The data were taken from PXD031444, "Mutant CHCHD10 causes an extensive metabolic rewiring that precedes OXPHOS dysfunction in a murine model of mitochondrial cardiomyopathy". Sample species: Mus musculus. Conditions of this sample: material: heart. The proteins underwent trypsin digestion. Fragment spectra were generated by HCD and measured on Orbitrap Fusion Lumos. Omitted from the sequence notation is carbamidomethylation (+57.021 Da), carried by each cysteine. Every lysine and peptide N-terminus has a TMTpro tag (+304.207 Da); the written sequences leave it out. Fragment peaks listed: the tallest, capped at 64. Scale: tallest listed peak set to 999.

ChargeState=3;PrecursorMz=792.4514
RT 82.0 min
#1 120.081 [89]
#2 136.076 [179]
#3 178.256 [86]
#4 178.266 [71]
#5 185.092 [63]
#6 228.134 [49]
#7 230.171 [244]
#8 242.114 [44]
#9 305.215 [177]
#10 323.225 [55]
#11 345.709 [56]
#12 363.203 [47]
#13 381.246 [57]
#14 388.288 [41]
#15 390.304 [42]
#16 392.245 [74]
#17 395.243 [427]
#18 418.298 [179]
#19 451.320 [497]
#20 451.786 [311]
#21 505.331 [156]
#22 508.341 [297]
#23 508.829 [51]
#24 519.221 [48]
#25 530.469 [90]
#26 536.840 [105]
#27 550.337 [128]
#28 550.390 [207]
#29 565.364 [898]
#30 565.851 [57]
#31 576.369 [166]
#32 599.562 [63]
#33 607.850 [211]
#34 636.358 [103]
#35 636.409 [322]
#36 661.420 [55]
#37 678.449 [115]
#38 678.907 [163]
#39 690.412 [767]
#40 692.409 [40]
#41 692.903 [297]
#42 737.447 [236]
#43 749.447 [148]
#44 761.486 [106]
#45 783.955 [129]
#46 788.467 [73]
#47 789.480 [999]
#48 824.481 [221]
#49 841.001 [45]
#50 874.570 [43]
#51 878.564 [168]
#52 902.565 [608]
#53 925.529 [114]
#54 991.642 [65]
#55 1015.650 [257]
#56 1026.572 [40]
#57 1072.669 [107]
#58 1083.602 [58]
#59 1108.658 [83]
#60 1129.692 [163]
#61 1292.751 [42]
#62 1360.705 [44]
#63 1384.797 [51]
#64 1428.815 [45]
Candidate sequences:
#1 SLANVILGGYGTTSTAGGK (0.99)
Modified residues: only the fixed ones; Chemical formula: C92[13C]14H177N23[15N]4O33; Calculated monoisotopic mass: 2374.3353 Da; Mass error: -1.2 ppm; Explained intensity: 57%; Protein match: NAD(P) transhydrogenase, mitochondrial (Nnt, Q61941); Taxon: Mus musculus; Neutral mass: 2374.332 Da; Stretches of unproven order: T15-A16
Fragment ions:
136.076  Y immonium
228.134  int. LGG
305.215  whole tag
392.245  b1
451.320  y1
505.331  b2
508.341  y2
565.364  y3
576.369  b3
690.412  b4
737.447  y5
761.486  a5
789.480  b5
824.481  y6
874.570  a6
902.565  b6
925.529  y7
1015.650  b7
1026.572  y8
1072.669  b8
1083.602  y9
1129.692  b9
1292.751  b10
1360.705  y12